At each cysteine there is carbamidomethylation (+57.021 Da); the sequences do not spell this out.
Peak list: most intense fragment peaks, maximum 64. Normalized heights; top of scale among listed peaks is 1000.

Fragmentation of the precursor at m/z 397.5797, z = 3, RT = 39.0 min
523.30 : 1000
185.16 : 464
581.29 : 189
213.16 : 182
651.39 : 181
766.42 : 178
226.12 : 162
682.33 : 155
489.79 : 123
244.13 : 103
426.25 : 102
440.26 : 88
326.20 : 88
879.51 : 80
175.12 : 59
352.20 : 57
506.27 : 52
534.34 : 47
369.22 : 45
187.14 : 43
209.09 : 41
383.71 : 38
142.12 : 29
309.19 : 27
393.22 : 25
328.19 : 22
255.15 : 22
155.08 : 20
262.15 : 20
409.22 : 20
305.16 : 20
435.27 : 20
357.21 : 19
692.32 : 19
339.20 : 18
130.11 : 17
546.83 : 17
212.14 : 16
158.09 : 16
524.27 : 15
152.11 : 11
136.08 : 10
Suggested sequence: VLVLDKPGPPR
Confidence in the match: high, 99%
Alternatives: none close
Modifications: none | Chemical formula: C55H95N15O14 | Matched intensity: 77% | Backbone bonds with an ion: 8 of 10 | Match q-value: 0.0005 | Protein: Titin (Ttn, A2ASS6) | Species: Mus musculus | Precursor neutral mass: 1189.717 Da | Stretches of unproven order: V1-L2
Annotated peaks: 155.08 int(PG); 158.09 y1-NH3; 175.12 y1; 185.16 a2; 213.16 b2; 244.13 int(DK); 255.15 y2-NH3; 262.15 y5(2+); 326.20 y6(2+); 328.19 int(VLD); 352.20 y3-NH3; 357.21 int(LDK); 369.22 y3; 383.71 y7(2+); 409.22 y4-NH3; 426.25 y4; 440.26 y8(2+); 489.79 y9(2+); 506.27 y5-NH3; 523.30 y5; 651.39 y6; 766.42 y7; 879.51 y8

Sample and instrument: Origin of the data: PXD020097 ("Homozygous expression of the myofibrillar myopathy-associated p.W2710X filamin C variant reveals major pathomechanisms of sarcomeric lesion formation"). organism=Mus musculus. The sample: material: soleus muscle fiber sarcoplasm, laser-microdissected; extract: tryptic digest. The peptides come from proteins digested with trypsin. Analysis was carried out on Q Exactive.